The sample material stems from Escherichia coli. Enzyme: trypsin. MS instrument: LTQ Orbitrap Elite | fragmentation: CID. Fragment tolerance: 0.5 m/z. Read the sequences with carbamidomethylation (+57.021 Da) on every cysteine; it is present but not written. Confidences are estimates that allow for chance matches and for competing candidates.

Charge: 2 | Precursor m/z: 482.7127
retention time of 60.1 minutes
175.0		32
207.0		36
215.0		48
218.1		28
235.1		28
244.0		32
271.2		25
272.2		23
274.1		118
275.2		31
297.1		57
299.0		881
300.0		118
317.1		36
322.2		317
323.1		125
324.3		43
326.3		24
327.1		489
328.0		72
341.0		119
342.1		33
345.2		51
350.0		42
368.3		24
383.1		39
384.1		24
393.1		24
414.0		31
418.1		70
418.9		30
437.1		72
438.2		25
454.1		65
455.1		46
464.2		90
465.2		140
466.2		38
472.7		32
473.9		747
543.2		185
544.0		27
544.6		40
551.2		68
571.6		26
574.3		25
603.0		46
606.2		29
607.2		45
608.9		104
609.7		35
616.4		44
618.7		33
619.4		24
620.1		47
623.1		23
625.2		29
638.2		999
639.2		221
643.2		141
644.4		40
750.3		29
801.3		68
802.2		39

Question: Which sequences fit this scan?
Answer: YYSNDFR
How sure: 99%

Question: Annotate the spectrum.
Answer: 175.0 is y1; 322.2 is y2; 437.1 is y3; 551.2 is y4; 638.2 is y5; 801.3 is y6; 327.1 is b2; 414.0 is b3; 643.2 is b5; 625.2 is b5-H2O; 299.0 is a2; 473.9 is p-H2O^2; 438.2 is y3 isotope; 639.2 is y5 isotope; 802.2 is y6 isotope

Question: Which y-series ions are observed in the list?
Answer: y1, y2, y3, y4, y5 and y6.